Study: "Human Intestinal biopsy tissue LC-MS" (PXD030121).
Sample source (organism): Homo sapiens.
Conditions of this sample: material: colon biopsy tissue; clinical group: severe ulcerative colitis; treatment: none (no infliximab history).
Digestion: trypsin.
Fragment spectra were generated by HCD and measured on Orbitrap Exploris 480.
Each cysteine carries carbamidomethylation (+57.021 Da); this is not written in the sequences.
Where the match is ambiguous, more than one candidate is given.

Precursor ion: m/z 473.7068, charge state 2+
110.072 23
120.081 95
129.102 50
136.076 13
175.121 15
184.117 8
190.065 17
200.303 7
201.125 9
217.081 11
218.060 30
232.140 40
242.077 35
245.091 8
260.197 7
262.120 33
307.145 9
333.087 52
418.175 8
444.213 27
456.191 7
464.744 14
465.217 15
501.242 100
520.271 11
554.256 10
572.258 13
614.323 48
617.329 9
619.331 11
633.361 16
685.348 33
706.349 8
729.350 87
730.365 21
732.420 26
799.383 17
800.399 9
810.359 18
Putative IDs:
- GCDLGPDGR	99%
Modified residues: only the fixed ones
Calculated monoisotopic mass: 945.3974 Da
Explained intensity: 43%
Bond coverage: 6 of 8
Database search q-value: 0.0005
Protein match: HLA class I histocompatibility antigen, C alpha chain (HLA-C, P10321)
Species: Homo sapiens
Precursor neutral mass: 945.399 Da
Order not shown by the fragments: G1-C2, P6-D7
Matched peaks: {"175.121": "y1 +R", "232.140": "y2 +G", "444.213": "y4 +PD", "501.242": "y5 +G", "614.323": "y6 +L", "729.350": "y7 +D", "218.060": "b2 +GC", "333.087": "b3 +D", "190.065": "a2"}